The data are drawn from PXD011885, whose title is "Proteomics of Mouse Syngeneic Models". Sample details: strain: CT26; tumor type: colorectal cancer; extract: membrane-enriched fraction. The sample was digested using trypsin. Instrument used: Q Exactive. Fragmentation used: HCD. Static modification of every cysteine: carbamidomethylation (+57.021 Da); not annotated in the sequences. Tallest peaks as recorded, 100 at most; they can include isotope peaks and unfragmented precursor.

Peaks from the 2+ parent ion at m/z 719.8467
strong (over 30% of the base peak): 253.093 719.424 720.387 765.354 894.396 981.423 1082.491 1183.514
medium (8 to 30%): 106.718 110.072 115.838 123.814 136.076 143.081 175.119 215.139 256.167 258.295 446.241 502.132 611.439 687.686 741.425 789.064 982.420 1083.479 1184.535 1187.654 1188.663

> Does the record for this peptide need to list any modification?
No modification to report.

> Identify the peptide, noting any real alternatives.
AALTTSESTMAAER
Certainty: 0.99

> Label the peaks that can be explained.
143.081: b2 | 175.119: y1 | 215.139: internal LT | 256.167: b3 | 446.241: y4 | 765.354: y7 | 894.396: y8 | 981.423: y9 | 982.420: y9 M+1 | 1082.491: y10 | 1183.514: y11

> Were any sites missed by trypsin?
Missed cleavages: none.

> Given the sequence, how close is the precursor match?
Error in ppm: +1.3 (calculated m/z 719.8458).

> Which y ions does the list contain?
y1, y4, y7, y8, y9, y10 and y11.